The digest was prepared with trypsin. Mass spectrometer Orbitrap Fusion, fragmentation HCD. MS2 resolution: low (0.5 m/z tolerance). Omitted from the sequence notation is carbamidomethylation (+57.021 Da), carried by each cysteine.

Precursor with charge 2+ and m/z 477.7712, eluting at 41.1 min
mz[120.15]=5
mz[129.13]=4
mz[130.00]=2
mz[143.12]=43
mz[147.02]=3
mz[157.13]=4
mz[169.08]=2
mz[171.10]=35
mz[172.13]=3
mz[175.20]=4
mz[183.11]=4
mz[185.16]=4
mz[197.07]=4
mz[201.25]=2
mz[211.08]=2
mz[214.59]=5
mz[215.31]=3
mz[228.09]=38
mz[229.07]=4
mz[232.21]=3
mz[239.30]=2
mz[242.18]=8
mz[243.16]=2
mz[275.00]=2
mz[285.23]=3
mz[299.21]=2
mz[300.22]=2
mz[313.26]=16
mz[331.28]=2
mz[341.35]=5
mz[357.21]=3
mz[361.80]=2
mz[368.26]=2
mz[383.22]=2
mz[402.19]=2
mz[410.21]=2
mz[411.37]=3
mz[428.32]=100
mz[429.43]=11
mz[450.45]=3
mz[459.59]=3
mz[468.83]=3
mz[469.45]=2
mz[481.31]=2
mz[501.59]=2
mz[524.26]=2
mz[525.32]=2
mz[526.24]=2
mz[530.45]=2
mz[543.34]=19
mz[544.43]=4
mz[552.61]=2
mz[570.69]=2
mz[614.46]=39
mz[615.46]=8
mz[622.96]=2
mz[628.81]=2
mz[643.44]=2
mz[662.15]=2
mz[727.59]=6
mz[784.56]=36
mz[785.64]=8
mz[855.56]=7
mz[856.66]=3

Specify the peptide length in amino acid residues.
Peptide length = 10 residues.

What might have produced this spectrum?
{"VAGLADPVGR": "99%"}

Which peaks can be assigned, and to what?
143.12,a2
157.13,y1-H2O
171.10,b2
175.20,y1
228.09,b3
232.21,y2
313.26,a4 or y3-H2O
331.28,y3
341.35,b4
411.37,y4-NH3
428.32,y4
429.43,y4 M+1
543.34,y5
544.43,y5 M+1
614.46,y6
615.46,y6 M+1
727.59,y7
784.56,y8
785.64,y8 M+1
855.56,y9
856.66,y9 M+1

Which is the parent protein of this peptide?
Gamma-glutamyl phosphate reductase (proA, A9W6Q2), residues 101 to 110.

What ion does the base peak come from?
That peak, m/z 428.32, is y4: the last 4 residues (PVGR), charge 1+.